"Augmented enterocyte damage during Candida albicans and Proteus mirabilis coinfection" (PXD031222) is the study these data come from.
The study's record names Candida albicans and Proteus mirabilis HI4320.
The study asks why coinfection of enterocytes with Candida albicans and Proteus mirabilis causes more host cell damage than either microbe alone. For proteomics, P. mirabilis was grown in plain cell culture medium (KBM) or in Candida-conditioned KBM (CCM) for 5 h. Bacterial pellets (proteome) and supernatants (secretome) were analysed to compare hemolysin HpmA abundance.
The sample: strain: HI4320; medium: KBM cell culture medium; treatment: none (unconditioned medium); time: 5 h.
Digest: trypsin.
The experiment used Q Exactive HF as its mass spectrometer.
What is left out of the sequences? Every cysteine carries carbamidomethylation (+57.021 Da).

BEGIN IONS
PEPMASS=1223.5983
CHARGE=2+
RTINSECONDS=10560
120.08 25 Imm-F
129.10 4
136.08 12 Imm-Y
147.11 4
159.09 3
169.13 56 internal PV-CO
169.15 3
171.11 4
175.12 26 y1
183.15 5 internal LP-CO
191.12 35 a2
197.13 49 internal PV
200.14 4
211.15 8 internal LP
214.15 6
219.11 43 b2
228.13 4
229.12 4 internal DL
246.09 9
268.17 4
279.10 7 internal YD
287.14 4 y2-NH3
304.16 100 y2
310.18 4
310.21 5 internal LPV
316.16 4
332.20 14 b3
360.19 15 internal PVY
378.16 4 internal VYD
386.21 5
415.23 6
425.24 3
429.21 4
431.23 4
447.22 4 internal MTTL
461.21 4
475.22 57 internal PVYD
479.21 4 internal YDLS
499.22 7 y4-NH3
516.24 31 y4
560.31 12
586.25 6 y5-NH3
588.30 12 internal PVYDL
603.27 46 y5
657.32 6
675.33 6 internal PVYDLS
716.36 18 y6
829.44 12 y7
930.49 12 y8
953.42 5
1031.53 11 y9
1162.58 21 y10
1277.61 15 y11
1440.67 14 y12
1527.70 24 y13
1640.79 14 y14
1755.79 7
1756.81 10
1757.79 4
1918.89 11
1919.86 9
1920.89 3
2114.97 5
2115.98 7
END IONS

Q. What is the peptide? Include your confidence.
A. AFLPVYDLSYDMTTLLSPDER
How sure: near certain, 99%

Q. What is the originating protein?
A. Universal stress protein E (uspE, B4ETT2, Proteus mirabilis), residues 37 to 57.

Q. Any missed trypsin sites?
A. Count: 0.

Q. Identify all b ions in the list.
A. b2 and b3.

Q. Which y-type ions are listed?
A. y1, y2, y4, y5, y6, y7, y8, y9, y10, y11, y12, y13 and y14.